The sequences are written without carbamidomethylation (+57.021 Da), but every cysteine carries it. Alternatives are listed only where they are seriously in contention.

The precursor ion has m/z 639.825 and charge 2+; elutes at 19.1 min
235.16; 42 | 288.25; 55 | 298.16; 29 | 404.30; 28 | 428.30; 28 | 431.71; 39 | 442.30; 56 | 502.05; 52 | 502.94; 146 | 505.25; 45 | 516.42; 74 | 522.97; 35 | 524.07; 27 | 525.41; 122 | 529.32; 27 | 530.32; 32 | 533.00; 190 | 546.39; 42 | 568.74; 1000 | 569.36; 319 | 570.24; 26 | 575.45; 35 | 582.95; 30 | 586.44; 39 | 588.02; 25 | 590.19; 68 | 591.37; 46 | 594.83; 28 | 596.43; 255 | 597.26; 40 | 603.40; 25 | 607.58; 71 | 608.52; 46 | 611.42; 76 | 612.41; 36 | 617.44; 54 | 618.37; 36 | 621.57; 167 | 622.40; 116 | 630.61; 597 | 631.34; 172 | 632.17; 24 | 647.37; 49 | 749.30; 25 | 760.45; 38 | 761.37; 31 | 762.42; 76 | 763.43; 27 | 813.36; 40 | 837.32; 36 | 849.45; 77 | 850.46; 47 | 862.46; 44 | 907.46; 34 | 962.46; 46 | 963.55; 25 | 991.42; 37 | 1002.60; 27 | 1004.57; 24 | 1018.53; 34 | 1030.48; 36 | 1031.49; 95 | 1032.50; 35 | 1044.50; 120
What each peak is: {"516.42": "y5", "907.46": "y8 +NYN", "1044.50": "y9 +H", "235.16": "b2 +PH", "1018.53": "b9", "428.30": "y4-NH3"}
First choice: PHHNYNAAINK
Est. probability: 0.85
Other candidates: none
Measured neutral mass: 1277.635 Da; Cleavage: one end was not made by the enzyme; Order not fixed by the main ion series: P1-H2, N4-N6, A7-I9, N10-K11

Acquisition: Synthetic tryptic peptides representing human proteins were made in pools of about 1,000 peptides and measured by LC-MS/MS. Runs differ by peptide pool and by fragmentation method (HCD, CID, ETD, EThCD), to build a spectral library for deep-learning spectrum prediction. Fragment spectra were generated by CID and measured on Orbitrap Fusion ETD. Expect fragment mass errors of up to 0.5 m/z. Origin: chemical peptide synthesis.